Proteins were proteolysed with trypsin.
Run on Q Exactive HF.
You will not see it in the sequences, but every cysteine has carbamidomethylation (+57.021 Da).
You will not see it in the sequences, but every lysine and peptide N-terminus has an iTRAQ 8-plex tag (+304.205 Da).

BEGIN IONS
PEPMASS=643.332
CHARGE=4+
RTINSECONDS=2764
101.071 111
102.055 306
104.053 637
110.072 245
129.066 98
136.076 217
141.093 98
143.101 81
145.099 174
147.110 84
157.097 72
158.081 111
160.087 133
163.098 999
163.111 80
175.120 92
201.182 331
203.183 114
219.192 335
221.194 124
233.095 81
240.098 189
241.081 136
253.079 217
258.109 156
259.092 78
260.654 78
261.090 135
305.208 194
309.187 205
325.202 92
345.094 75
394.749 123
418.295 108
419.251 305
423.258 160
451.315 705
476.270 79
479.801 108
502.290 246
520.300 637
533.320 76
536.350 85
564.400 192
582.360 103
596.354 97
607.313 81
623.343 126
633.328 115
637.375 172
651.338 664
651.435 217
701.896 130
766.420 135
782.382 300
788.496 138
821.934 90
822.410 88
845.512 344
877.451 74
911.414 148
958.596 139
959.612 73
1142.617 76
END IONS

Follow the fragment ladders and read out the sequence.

Given a precursor m/z of 643.332 and a charge of 4+, the neutral mass equals 2569.299 Da.

We read the y series from the C-terminus, starting from water plus a proton (19.018):
y1 451.315: +432.297 = K(+304.21)
y2 564.400: +113.085 = L/I
y3 651.435: +87.035 = S
y4 788.496: +137.061 = H
y5 845.512: +57.016 = G
y6 958.596: +113.084 = L/I
Spacing between the final y ion and MH+: 1611.71 = a gap, not read here

Here is the b series, read from the N-terminus and starting from a proton (1.007):
b1 419.251: +418.244 = N with the terminal +304.21
b2 520.300: +101.049 = T
b3 651.338: +131.038 = M
b4 782.382: +131.044 = M
b5 911.414: +129.032 = E

Across the two ladders, b 911.414 to the complement of y 958.596: 701.30 = a gap, not read here

That gives NTMME{701.30}LGHSLK; these steps do not settle the rest. Read L as L or I.

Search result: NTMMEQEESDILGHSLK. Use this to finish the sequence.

The gap of 701.30 is QEESDI, calculated 701.287.
Its calculated mass is 2569.298 Da, and the precursor gives 2569.299.

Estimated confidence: high
Labelled peaks: {"y1": 451.315, "y2": 564.400, "y3": 651.435, "y4": 788.496, "y4 2+": 394.749, "y5": 845.512, "y5 2+": 423.258, "y6": 958.596, "y6 2+": 479.801, "y7 2+": 536.350, "y9 2+": 637.375, "y10 2+": 701.896, "y11 2+": 766.420, "b1": 419.251, "b2": 520.300, "b3": 651.338, "b4": 782.382, "b5": 911.414, "y12-NH3 2+": 821.934, "b2-H2O": 502.290, "b3-H2O": 633.328, "a3": 623.343, "int(TM)": 233.095, "int(EQ-H2O)": 240.098, "int(EE-H2O)": 241.081, "int(EQ)": 258.109, "int(EE)": 259.092, "int(ME)": 261.090, "imm(Q)": 101.071, "imm(E)": 102.055, "imm(M)": 104.053, "imm(H)": 110.072}